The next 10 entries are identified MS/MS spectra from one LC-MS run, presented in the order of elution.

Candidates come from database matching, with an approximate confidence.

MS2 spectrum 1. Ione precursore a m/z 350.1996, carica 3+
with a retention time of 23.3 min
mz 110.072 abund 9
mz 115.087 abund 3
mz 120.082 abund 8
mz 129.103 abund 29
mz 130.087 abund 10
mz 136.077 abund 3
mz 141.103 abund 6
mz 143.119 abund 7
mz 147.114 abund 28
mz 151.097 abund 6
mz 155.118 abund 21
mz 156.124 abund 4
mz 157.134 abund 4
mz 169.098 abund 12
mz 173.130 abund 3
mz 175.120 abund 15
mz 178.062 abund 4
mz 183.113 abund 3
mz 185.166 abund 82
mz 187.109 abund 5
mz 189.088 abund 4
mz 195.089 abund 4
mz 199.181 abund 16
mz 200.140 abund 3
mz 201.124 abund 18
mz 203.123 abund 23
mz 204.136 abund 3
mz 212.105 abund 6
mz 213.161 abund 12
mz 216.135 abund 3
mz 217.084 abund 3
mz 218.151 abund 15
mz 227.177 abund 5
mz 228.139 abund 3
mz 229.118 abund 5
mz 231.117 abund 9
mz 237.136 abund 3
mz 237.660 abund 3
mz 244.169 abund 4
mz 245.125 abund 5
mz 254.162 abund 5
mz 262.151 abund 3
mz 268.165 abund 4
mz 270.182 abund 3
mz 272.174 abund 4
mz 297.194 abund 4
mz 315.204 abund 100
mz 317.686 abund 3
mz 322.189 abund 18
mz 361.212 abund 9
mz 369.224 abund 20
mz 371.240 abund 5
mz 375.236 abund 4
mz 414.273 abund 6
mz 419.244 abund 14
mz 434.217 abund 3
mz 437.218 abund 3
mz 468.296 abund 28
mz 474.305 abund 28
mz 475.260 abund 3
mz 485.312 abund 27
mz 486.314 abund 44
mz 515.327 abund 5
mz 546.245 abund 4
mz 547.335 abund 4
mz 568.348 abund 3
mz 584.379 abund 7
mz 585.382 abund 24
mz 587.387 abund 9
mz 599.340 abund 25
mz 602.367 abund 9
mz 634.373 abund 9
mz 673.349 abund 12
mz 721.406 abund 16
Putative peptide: VDLSSKPFR [very likely, 90%]
Elemental formula: C47H77N13O14; Source protein: Thioredoxin reductase 2, mitochondrial (TRR2, P38816)
Peak identities: immonium F at 120.08 | y1 at 175.12 | a2 at 187.11 | y5++ at 317.69 | y2 at 322.19 | y3 at 419.24 | y8++ at 475.26 | y4 at 547.34 | y5 at 634.37 | y6 at 721.41
Likely co-fragmented peptide: LVGIPAK/2 at m/z 349.24, with y1 at 147.11 | b2 at 213.16 | y2 at 218.15 | b3 at 270.18 | y3 at 315.20 | y5 at 485.31 | y6 at 584.38

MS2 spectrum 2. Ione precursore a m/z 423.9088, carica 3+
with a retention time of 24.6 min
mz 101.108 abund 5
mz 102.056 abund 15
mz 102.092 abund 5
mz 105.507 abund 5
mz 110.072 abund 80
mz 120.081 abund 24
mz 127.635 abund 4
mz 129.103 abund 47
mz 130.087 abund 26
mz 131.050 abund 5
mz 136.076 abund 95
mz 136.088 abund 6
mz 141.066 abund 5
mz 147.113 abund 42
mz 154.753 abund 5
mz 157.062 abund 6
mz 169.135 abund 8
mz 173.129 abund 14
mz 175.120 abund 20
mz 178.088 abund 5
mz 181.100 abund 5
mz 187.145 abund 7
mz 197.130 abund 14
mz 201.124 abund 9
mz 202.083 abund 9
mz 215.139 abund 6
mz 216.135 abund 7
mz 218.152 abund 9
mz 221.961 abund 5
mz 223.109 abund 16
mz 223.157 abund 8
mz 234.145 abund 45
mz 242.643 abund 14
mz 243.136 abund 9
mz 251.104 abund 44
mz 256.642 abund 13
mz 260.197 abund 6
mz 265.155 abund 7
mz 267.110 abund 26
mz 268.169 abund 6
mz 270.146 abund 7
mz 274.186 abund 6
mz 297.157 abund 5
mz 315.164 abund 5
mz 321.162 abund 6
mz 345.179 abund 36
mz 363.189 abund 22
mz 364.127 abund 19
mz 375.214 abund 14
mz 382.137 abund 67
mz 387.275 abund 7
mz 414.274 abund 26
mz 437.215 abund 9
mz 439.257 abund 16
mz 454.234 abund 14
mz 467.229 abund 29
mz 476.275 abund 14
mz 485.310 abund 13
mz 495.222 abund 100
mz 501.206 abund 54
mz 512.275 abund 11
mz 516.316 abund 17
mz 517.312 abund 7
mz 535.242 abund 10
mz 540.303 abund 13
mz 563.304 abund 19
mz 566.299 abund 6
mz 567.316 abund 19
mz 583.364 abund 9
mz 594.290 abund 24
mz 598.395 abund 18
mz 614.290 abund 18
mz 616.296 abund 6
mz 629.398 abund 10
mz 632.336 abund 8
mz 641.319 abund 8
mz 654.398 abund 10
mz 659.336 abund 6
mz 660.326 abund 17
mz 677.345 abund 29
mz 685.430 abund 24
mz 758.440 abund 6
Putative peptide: RFAHEIELVR [near certain, 99%]
Elemental formula: C57H92N18O15; Source protein: Aspartate--tRNA ligase, cytoplasmic (DPS1, P04802)
Peak identities: immonium E at 102.06 | immonium H at 110.07 | immonium F at 120.08 | y1 at 175.12 | b4++ at 256.64 | y2 at 274.19 | b5++ at 321.16 | b3 at 375.21 | y3 at 387.28 | b4 at 512.28 | y4 at 516.32 | y5 at 629.40 | b5 at 641.32 | y6 at 758.44

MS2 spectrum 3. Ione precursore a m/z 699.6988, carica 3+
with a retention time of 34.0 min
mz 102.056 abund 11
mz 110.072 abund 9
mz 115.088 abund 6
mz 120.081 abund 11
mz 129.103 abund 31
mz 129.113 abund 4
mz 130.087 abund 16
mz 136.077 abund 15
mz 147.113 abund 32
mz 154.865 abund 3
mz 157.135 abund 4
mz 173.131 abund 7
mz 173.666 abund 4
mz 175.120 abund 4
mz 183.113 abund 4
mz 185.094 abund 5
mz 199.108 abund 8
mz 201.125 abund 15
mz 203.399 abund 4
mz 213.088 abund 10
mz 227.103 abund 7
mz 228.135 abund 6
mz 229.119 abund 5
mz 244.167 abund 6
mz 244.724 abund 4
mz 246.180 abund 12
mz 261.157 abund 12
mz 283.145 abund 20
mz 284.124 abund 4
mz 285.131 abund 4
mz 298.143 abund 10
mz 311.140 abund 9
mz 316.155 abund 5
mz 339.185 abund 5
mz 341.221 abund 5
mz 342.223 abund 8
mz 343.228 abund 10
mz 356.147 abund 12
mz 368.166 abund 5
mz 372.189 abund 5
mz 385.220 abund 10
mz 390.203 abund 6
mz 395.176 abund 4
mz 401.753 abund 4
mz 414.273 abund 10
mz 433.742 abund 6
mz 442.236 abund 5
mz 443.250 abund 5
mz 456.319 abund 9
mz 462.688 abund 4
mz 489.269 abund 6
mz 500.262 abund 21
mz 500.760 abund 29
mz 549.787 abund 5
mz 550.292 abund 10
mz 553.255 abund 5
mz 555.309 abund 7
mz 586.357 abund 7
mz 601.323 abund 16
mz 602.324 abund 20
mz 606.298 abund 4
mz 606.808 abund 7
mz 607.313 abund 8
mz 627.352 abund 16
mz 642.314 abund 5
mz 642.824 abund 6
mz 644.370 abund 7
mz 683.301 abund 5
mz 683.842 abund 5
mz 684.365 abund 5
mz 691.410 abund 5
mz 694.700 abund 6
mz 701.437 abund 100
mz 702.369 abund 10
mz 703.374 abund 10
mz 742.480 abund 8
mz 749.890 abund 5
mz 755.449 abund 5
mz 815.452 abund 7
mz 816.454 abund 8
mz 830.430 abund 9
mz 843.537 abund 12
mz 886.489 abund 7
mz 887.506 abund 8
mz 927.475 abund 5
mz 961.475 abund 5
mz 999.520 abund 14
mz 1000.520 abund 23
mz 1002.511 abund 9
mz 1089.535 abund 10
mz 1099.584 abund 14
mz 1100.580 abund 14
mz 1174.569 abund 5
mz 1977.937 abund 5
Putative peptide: RLDIEKEDPDALTPEEVK [near certain, 99%]
Elemental formula: C90H149N23O34; Source protein: C-1-tetrahydrofolate synthase, mitochondrial (MIS1, P09440)
Peak identities: immonium E at 102.06 | y1-H2O at 129.10 | a1 at 129.11 | y1-NH3 at 130.09 | y1 at 147.11 | y2 at 246.18 | internal-PDA at 284.12 | internal-PEE at 356.15 | b3 at 385.22 | b7-H2O++ at 433.74 | b8++ at 500.26 | y10++ at 549.79 | y5 at 601.32 | b10++ at 606.30 | y11++ at 607.31 | b5 at 627.35 | y6-H2O at 684.37 | y6 at 702.37 | b6 at 755.45 | y7 at 815.45 | y8 at 886.49 | b8 at 999.52

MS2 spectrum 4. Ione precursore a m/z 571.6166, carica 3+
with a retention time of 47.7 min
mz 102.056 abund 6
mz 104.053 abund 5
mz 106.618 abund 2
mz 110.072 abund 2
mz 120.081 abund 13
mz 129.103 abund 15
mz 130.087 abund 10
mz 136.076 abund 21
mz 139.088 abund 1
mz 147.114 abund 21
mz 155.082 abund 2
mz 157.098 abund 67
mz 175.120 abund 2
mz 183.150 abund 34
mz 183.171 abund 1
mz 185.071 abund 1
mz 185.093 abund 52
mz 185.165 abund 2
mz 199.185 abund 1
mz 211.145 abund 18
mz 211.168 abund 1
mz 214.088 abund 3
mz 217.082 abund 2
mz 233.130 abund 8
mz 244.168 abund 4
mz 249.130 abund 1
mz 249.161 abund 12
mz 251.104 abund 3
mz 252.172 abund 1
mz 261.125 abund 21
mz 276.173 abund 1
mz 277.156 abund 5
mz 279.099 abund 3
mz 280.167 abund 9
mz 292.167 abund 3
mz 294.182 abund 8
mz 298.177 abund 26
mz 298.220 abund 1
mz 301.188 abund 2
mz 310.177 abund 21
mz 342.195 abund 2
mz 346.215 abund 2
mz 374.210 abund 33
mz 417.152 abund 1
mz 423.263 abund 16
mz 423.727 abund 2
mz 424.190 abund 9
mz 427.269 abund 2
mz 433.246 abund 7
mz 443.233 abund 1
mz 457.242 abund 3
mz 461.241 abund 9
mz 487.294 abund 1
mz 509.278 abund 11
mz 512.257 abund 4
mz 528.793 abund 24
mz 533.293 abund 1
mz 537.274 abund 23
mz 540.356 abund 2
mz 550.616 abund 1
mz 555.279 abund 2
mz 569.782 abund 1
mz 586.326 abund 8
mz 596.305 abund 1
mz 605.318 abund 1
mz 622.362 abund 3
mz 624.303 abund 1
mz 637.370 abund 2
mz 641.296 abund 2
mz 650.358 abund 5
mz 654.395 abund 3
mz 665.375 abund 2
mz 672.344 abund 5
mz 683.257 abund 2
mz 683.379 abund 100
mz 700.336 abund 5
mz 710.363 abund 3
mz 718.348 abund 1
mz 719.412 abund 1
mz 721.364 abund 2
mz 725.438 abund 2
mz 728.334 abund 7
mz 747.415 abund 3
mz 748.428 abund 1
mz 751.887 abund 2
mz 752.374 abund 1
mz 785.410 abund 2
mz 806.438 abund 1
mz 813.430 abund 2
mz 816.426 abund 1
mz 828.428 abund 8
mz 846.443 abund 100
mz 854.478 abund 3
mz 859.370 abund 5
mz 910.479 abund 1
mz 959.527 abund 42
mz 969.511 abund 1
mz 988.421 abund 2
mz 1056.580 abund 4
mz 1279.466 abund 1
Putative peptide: KLNALNAEMSESMFK [very likely, 90%]
Elemental formula: C73H121N19O24S2; Source protein: Small ribosomal subunit protein mS47 (EHD3, P28817)
Peak identities: immonium E at 102.06 | immonium M at 104.05 | immonium F at 120.08 | y1-H2O at 129.10 | y1-NH3 at 130.09 | y1 at 147.11 | y2-H2O at 276.17 | y2-NH3 at 277.16 | y2 at 294.18 | b4 at 427.27 | y4 at 512.26 | b5 at 540.36 | b6-NH3 at 637.37 | y5 at 641.30 | b6 at 654.40 | b7 at 725.44 | y6 at 728.33 | b8 at 854.48 | y7 at 859.37 | y8 at 988.42

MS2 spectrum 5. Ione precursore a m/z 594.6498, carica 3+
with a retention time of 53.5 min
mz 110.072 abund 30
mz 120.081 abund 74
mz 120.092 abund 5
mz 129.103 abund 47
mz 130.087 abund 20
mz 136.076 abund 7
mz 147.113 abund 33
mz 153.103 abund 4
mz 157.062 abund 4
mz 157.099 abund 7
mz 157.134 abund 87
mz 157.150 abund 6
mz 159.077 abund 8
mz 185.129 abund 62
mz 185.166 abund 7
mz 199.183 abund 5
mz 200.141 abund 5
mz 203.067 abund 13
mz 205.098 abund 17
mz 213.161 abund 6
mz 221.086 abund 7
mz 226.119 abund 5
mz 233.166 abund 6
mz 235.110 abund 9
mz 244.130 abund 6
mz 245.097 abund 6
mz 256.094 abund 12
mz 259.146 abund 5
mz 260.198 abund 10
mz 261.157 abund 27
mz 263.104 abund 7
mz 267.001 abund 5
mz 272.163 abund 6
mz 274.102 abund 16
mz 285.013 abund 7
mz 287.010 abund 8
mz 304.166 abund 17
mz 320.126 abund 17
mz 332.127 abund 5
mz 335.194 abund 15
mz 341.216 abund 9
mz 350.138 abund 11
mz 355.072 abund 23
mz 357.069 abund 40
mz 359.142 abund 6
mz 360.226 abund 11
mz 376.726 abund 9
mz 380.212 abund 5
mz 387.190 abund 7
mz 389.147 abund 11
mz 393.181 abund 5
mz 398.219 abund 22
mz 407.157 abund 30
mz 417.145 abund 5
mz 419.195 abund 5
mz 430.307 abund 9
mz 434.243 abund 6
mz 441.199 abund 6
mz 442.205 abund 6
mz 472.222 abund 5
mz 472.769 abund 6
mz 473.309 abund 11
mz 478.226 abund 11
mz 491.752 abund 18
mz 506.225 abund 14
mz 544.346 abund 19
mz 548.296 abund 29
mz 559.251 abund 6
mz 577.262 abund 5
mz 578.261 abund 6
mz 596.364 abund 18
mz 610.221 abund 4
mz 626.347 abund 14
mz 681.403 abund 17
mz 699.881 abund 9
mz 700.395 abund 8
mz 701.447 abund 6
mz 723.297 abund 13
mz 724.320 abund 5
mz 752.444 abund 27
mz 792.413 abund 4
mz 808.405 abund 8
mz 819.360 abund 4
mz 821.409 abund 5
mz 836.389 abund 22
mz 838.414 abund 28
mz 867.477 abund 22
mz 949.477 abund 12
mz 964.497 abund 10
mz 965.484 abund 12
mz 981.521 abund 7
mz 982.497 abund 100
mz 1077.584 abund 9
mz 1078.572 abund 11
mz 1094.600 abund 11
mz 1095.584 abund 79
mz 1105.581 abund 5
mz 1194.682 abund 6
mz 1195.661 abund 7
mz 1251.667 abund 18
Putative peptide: LFHPDLDPM(+15.99)NIIVNK [very likely, 90%]
Elemental formula: C81H128N20O23S; Source protein: Altered inheritance of mitochondria protein 9, mitochondrial (AIM9, P40053)
Peak identities: immonium H at 110.07 | immonium F at 120.08 | y1-H2O at 129.10 | y1-NH3 at 130.09 | y1 at 147.11 | a2 at 233.17 | y2-NH3 at 244.13 | b2 at 261.16 | y3 at 360.23 | b3-H2O at 380.21 | b3 at 398.22 | y8++ at 472.77 | y4 at 473.31 | b7 at 838.41

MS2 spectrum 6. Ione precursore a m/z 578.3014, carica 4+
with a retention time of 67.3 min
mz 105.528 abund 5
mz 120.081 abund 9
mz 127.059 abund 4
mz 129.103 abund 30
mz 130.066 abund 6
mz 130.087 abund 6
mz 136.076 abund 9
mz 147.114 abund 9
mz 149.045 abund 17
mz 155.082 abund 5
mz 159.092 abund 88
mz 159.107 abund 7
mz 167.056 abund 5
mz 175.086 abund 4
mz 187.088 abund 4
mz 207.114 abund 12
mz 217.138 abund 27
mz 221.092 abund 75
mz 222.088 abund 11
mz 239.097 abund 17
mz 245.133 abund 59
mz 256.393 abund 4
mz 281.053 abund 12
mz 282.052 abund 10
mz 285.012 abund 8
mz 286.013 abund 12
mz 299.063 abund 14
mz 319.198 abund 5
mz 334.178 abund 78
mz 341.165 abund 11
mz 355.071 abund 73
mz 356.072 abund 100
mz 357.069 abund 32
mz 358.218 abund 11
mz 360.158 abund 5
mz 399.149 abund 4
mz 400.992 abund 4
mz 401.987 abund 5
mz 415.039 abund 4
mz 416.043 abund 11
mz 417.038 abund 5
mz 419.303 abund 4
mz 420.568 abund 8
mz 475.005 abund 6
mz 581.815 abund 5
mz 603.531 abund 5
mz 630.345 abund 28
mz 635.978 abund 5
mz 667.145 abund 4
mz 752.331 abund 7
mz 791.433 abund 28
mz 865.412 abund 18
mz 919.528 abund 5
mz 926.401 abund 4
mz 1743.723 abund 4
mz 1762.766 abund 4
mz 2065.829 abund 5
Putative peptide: KMYEEALWPGWKPFDITAK [very likely, 90%]
Elemental formula: C111H160N24O28S; Source protein: Flavohemoprotein (YHB1, P39676)
Peak identities: immonium F at 120.08 | y1-H2O at 129.10 | y1-NH3 at 130.09 | immonium Y at 136.08 | y1 at 147.11 | immonium W at 159.09 | y3 at 319.20 | internal-WPG at 341.17 | internal-PFD at 360.16 | y11+++ at 420.57 | y10++ at 581.82 | y11++ at 630.35 | b6 at 752.33 | y7 at 791.43 | b7 at 865.41 | y8 at 919.53

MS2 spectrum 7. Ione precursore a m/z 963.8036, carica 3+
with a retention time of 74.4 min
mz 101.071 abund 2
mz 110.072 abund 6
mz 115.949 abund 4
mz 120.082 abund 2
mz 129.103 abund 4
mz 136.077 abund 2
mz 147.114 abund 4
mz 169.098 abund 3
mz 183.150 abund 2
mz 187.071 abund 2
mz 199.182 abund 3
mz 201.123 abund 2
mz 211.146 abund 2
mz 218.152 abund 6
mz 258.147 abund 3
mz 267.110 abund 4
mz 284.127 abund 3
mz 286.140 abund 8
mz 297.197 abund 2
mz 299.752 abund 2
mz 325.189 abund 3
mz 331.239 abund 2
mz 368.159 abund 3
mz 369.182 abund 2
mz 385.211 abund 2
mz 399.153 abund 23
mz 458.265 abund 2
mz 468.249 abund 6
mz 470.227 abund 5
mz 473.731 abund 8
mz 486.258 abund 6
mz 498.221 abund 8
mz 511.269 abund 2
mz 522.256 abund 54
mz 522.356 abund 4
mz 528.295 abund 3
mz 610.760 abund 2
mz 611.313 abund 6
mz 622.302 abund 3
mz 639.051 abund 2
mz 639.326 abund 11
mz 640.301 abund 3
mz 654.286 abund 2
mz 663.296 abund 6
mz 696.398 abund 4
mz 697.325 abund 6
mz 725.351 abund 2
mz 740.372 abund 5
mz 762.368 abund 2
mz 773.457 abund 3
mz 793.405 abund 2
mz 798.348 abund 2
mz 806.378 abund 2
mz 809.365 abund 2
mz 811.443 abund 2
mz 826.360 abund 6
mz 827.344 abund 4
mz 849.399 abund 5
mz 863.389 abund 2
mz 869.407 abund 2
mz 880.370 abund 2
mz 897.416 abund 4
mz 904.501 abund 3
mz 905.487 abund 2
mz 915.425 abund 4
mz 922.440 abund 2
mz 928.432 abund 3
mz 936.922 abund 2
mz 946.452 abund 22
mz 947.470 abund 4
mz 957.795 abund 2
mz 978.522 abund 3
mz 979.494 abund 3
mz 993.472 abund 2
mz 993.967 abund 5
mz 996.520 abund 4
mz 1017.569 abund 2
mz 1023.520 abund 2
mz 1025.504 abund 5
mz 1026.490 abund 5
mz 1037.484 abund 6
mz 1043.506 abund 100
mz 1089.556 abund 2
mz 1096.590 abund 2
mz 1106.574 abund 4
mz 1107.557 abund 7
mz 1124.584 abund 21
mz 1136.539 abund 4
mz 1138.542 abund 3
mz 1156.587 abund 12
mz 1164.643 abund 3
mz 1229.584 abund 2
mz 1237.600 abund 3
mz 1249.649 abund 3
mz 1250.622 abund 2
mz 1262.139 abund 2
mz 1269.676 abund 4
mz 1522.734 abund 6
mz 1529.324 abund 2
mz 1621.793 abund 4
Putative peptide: (+42.01)-SHTETQTQQSHFGVDFLMGGVSAAIAK [very likely, 90%]
Elemental formula: C125H193N35O42S; Source protein: ADP,ATP carrier protein 1 (AAC1, P04710)
Peak identities: immonium Q at 101.07 | immonium H at 110.07 | immonium F at 120.08 | y1-H2O at 129.10 | y1 at 147.11 | y2-NH3 at 201.12 | y2 at 218.15 | b2 at 267.11 | y3 at 331.24 | b3 at 368.16 | b11++ at 654.29 | y9 at 773.46 | b7 at 827.34 | b15++ at 863.39 | y10 at 904.50 | b16++ at 936.92 | parent-H2O+++ at 957.80 | b17++ at 993.47 | b17++ isotope at 993.97 | y11 at 1017.57 | y20-NH3++ at 1023.52 | y12 at 1164.64
Likely co-fragmented peptide: EGVVTPINWQPADDVIIPPSVSNDEAK/3 at m/z 964.16, with b2 at 187.07 | b3 at 286.14 | b4 at 385.21 | b5 at 486.26 | y6 at 663.30 | b7 at 696.40 | y7 at 762.37 | y8 at 849.40 | y9 at 946.45 | b9 at 996.52 | y10 at 1043.51 | b10 at 1124.58 | y11 at 1156.59 | y12 at 1269.68 | b14 at 1522.73 | b15 at 1621.79

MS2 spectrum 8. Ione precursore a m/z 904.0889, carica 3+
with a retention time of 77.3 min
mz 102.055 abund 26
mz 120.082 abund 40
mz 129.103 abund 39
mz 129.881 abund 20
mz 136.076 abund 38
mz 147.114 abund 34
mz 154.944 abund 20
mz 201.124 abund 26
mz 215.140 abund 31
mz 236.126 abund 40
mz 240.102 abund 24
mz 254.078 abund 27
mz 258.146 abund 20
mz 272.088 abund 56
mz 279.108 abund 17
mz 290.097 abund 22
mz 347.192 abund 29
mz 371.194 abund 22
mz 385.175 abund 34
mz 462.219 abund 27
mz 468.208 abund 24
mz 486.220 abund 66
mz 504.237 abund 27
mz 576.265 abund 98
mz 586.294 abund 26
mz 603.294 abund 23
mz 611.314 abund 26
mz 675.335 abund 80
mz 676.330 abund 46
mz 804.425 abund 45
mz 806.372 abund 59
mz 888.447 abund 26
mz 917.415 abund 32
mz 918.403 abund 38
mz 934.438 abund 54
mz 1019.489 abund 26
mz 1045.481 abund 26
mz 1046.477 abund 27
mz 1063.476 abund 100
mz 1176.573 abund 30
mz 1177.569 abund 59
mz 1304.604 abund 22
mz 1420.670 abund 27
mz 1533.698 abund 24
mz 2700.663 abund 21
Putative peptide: DSSITVAGSSGLSENEIEQMVNDAEK [very likely, 90%]
Elemental formula: C109H180N30O48S; Source protein: Import motor subunit, mitochondrial (SSC1, P0CS90)
Peak identities: immonium E at 102.06 | y1-H2O at 129.10 | y1 at 147.11 | internal-SI at 201.12 | internal-IT at 215.14 | y2-H2O at 258.15 | b3-H2O at 272.09 | b3 at 290.10 | y3 at 347.19 | internal-IEQ at 371.19 | b4-H2O at 385.18 | y4 at 462.22 | b5-H2O at 486.22 | b5 at 504.24 | y5 at 576.27 | b6 at 603.29 | y6 at 675.34 | y7 at 806.37 | y8-NH3 at 917.42 | y8 at 934.44 | y9-H2O at 1045.48 | y9-H2O isotope at 1046.48 | y9 at 1063.48 | y10 at 1176.57

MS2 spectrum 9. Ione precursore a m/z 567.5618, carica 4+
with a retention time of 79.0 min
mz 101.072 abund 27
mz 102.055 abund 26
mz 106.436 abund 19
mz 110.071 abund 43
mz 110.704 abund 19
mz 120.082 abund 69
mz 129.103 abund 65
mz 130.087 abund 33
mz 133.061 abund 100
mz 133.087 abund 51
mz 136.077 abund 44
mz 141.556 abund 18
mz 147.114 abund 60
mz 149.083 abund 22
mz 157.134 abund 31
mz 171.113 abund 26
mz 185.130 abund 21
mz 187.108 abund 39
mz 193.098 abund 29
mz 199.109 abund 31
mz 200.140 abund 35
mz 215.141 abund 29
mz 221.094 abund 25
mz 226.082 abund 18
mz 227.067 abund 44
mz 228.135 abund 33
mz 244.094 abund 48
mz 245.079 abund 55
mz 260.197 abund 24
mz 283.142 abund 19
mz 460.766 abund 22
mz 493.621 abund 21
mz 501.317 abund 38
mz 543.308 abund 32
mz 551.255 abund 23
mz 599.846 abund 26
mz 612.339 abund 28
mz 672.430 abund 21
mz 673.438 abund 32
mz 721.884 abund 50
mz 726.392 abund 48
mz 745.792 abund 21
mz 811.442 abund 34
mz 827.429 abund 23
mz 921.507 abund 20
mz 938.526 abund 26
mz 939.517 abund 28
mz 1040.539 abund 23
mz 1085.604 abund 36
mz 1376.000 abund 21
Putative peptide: KVAQGQNVDEIFEHALDIIK [very likely, 90%]
Elemental formula: C101H163N27O32; Source protein: ATP synthase assembly factor FMC1, mitochondrial (FMC1, P40491)
Peak identities: immonium Q at 101.07 | immonium E at 102.06 | immonium H at 110.07 | immonium F at 120.08 | y1-H2O at 129.10 | y1-NH3 at 130.09 | y1 at 147.11 | y2 at 260.20 | y8-H2O++ at 460.77 | y9++ at 543.31 | y10++ at 599.85 | b6 at 612.34 | y6 at 672.43 | y12++ at 721.88 | b7 at 726.39 | y8-NH3 at 921.51 | y8 at 938.53 | y9 at 1085.60

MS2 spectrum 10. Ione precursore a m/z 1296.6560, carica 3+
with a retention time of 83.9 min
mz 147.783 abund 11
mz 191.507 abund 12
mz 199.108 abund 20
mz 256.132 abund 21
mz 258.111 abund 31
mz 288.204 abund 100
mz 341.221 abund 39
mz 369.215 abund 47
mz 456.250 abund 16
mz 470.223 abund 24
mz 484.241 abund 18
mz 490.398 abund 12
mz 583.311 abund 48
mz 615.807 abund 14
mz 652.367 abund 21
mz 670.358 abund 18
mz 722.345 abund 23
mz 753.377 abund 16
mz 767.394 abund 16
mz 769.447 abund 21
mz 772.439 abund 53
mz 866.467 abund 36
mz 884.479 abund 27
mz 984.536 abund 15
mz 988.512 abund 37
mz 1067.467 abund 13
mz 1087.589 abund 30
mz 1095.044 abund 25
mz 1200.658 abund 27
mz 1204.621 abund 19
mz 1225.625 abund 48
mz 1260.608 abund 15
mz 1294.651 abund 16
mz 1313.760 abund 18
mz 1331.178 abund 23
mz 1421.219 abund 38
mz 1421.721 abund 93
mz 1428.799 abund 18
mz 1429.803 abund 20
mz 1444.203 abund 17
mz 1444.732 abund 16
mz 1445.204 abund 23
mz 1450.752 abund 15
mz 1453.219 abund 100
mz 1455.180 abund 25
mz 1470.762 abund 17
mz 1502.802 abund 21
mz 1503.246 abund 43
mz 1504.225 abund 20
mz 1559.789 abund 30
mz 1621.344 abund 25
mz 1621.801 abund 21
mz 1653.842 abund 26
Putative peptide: VDPTGISTIVPM(+15.99)ASHVDQTEHDLDILVTDQGLADLR [very likely, 90%]
Elemental formula: C166H271N45O60S; Source protein: Acetyl-CoA hydrolase (ACH1, P32316)
Peak identities: internal-PTG at 256.13 | y2 at 288.20 | internal-PTGI at 369.22 | y4-H2O at 456.25 | b5 at 470.22 | b6 at 583.31 | b7 at 670.36 | b8-H2O at 753.38 | y7 at 772.44 | b9-H2O at 866.47 | b9 at 884.48 | y9 at 988.51 | y10 at 1087.59 | y11 at 1200.66 | y12 at 1313.76 | y24++ at 1331.18 | y26-CH4SO++ at 1421.22 | y26-CH4SO++ isotope at 1421.72 | y13 at 1428.80 | y13 isotope at 1429.80 | y26-H2O++ at 1444.20 | b27++ at 1450.75 | y26++ at 1453.22 | b16 at 1621.80

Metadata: The sample analysed here came from Saccharomyces cerevisiae. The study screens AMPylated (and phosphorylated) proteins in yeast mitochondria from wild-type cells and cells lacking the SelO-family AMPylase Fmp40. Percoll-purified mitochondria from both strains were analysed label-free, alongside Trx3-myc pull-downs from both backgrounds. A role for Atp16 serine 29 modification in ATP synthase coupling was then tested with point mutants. Conditions of this sample: material: mitochondria; genotype: wild type; method: Orbitrap Exploris 480, DDA positive mode. The peptides result from digestion with trypsin. The experiment used HCD for fragmentation.